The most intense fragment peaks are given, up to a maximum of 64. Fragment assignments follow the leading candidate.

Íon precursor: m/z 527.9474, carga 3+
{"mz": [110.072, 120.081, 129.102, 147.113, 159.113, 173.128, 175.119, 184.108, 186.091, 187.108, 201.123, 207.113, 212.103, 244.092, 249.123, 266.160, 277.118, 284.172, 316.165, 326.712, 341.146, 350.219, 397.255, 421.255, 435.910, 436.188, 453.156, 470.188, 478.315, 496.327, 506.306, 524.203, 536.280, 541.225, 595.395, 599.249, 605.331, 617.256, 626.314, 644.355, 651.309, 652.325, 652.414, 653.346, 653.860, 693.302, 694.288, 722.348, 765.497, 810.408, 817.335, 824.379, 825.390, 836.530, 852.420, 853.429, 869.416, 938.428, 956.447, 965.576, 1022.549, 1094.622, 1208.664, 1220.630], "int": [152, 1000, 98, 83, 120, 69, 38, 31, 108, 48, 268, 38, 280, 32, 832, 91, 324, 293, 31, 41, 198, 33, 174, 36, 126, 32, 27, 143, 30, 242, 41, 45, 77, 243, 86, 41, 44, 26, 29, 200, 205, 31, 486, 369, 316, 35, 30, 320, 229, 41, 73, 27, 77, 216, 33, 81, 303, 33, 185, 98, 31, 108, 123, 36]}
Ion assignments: 147.113 (y1 +K), 284.172 (y2 +H), 397.255 (y3 +L), 496.327 (y4 +V), 595.395 (y5 +V), 652.414 (y6 +G), 326.712 (y6^2), 765.497 (y7 +L), 836.530 (y8 +A), 965.576 (y9 +E), 1094.622 (y10 +E), 1208.664 (y11 +N), 435.910 (y12^3 +P), 277.118 (b2 +FE), 617.256 (b5 +PNE), 817.335 (b7 +EA), 129.102 (y1-H2O), 266.160 (y2-H2O), 478.315 (y4-H2O), 644.355 (y12-H2O^2), 599.249 (b5-H2O), 249.123 (a2), 184.108 (internal PN-CO), 212.103 (internal PN), 244.092 (internal NE), 341.146 (internal EPN), 350.219 (internal VLH), 470.188 (internal EPNE), 541.225 (internal PNEEA), 110.072 (immonium H), 120.081 (immonium F)
Call: FEPNEEALGVVLHK (very high, 99%)
Modifications: none | Chemical formula: C72H112N18O22 | Backbone bonds with an ion: 12 of 13 | Source protein: Mitochondrial import inner membrane translocase subunit TIM44 (TIMM44, O43615) | Location: 224-237 | Protein's organism: Homo sapiens
Further peaks fit a co-eluting peptide: VSFADDFVR [z=2] - 175.119 (y1), 187.108 (b2), 421.255 (y3), 536.280 (y4), 651.309 (y5), 722.348 (y6), 869.416 (y7), 956.447 (y8)

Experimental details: This one is from Homo sapiens. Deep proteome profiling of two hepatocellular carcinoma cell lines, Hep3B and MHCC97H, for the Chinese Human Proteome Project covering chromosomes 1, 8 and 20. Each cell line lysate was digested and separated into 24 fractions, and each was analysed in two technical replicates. Precursors were fragmented using HCD.